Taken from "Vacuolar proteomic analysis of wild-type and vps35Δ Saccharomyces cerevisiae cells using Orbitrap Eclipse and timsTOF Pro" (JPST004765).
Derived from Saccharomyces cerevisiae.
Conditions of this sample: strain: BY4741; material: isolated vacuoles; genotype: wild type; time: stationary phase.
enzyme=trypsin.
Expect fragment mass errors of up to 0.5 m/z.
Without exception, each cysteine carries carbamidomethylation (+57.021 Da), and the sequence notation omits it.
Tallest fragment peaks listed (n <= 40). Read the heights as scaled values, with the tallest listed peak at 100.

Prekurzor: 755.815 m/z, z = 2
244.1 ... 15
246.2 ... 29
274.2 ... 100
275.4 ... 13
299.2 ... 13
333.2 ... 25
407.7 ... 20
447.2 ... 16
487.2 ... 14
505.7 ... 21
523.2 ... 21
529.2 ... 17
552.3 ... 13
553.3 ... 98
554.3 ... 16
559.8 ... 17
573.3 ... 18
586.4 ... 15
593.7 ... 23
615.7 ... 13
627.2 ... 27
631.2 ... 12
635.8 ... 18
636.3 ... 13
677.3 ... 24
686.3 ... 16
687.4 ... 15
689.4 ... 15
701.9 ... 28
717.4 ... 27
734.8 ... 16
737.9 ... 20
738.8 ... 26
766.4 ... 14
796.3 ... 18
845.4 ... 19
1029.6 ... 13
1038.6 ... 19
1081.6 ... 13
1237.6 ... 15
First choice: SWYDNEYGYSAR (confidence 0.99)
Molecular formula: C68H87N17O23; Monoisotopic mass: 1509.6161 Da; Explained intensity: 36%; Backbone bonds with an ion: 5 of 11; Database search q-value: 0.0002; Protein: Glyceraldehyde-3-phosphate dehydrogenase 1 (TDH1, P00360); Location: 310-321; Measured neutral mass: 1509.615 Da; Order taken from the database: S1-W2, Y3-D4, E6-Y7, G8-Y9, S10-R12
Peak labels:
244.1 ... 15 = none
246.2 ... 29 = y2 or a2
274.2 ... 100 = b2
275.4 ... 13 = none
299.2 ... 13 = none
333.2 ... 25 = y3
407.7 ... 20 = none
447.2 ... 16 = none
487.2 ... 14 = none
505.7 ... 21 = none
523.2 ... 21 = none
529.2 ... 17 = none
552.3 ... 13 = b4
553.3 ... 98 = y5
554.3 ... 16 = y5 iso1
559.8 ... 17 = none
573.3 ... 18 = none
586.4 ... 15 = none
593.7 ... 23 = none
615.7 ... 13 = none
627.2 ... 27 = none
631.2 ... 12 = none
635.8 ... 18 = none
636.3 ... 13 = none
677.3 ... 24 = none
686.3 ... 16 = none
687.4 ... 15 = none
689.4 ... 15 = none
701.9 ... 28 = none
717.4 ... 27 = none
734.8 ... 16 = none
737.9 ... 20 = none
738.8 ... 26 = none
766.4 ... 14 = none
796.3 ... 18 = none
845.4 ... 19 = y7
1029.6 ... 13 = none
1038.6 ... 19 = none
1081.6 ... 13 = none
1237.6 ... 15 = y10